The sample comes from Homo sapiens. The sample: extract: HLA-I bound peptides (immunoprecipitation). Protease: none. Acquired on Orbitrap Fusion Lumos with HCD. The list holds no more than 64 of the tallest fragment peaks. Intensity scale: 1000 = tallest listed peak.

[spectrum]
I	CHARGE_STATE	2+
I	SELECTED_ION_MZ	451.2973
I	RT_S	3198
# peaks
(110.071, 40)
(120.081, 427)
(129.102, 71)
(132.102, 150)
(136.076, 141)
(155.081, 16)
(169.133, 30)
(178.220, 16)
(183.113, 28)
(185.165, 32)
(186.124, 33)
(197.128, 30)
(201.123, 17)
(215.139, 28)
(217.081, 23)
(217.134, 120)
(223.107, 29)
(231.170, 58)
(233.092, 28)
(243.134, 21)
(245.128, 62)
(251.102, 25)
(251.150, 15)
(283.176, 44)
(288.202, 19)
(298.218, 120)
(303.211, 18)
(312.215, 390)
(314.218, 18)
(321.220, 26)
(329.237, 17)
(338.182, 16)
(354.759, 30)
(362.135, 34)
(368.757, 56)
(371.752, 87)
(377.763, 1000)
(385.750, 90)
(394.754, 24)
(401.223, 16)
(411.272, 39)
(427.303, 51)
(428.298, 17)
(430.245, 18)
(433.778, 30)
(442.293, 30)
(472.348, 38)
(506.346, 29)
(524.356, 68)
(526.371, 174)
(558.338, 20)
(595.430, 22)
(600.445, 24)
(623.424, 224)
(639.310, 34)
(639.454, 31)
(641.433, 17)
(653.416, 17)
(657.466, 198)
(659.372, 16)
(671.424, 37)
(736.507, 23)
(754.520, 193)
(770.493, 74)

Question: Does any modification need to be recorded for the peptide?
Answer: Negative.

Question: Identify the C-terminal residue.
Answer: Leucine or isoleucine (L/I).

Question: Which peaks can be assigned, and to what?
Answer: [(132.102, "y1 +L"), (231.170, "y2 +V"), (472.348, "y4 +KL"), (600.445, "y5 +K"), (657.466, "y6 +G"), (329.237, "y6++"), (754.520, "y7 +P"), (377.763, "y7++"), (245.128, "b2 +FP"), (430.245, "b4 +GK"), (558.338, "b5 +K"), (671.424, "b6 +L"), (770.493, "b7 +V"), (385.750, "b7++"), (653.416, "b6-H2O"), (217.134, "a2"), (442.293, "precursor-H2O++"), (155.081, "internal-PG"), (186.124, "internal-GK"), (283.176, "internal-PGK"), (314.218, "internal-GKK"), (411.272, "internal-PGKK"), (427.303, "internal-GKKL"), (524.356, "internal-PGKKL"), (623.424, "internal-PGKKLV"), (120.081, "immonium F")]

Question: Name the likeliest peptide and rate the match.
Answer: FPGKKLVL (99%)